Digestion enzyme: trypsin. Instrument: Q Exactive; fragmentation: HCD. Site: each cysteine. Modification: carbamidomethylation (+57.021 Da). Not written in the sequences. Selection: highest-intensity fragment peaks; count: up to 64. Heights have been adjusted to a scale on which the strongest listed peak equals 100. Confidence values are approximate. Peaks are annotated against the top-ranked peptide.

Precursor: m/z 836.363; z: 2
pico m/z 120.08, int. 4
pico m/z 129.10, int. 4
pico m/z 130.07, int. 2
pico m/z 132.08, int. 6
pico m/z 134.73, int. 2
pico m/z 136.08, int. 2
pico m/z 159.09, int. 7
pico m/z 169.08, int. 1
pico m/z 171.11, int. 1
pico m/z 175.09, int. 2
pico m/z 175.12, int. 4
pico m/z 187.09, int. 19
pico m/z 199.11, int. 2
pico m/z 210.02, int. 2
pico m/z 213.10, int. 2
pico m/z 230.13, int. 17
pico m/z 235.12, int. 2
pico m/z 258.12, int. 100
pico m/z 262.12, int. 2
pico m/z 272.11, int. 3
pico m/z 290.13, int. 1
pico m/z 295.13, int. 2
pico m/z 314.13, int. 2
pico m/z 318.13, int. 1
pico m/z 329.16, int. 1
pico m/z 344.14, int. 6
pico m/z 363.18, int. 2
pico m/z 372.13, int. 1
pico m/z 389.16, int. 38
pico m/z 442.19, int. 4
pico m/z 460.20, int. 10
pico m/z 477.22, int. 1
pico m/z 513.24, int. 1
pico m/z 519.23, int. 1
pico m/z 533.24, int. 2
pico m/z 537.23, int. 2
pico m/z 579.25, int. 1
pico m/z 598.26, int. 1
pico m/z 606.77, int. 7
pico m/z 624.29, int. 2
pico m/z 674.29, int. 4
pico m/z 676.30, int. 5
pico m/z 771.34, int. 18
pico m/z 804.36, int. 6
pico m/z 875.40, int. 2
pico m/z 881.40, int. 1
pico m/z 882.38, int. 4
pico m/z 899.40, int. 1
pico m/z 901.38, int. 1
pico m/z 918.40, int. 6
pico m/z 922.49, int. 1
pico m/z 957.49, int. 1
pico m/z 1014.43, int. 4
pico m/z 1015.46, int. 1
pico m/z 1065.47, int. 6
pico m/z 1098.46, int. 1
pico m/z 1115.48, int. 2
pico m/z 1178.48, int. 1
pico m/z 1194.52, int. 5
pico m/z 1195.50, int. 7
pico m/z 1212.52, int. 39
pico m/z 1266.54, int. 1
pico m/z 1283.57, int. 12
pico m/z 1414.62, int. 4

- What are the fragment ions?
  {"120.08": "imm. F", "159.09": "imm. W", "171.11": "PT-CO internal", "199.11": "PT internal", "230.13": "a2", "235.12": "PH internal", "258.12": "b2", "262.12": "NF internal", "290.13": "WM-CO internal", "295.13": "y2", "314.13": "PTD internal", "318.13": "WM internal", "363.18": "QPH internal", "389.16": "b3", "442.19": "b4-H2O", "460.20": "b4", "477.22": "PHQN internal", "537.23": "y4", "598.26": "y10-NH3²⁺", "606.77": "y10²⁺", "624.29": "PHQNF internal", "674.29": "y5", "676.30": "PTDQPH internal", "771.34": "y6", "881.40": "y7-H2O", "882.38": "y7-NH3", "899.40": "y7", "901.38": "b8", "1014.43": "y8", "1098.46": "y9-NH3", "1115.48": "y9", "1194.52": "y10-H2O", "1195.50": "y10-NH3", "1212.52": "y10", "1266.54": "y11-NH3", "1283.57": "y11", "1414.62": "y12"}

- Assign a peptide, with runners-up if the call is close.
  AWMAPTDQPHQNFE
Chance of being right: 99%

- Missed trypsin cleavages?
  No missed sites.

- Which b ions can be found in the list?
  b2, b3, b4 and b8.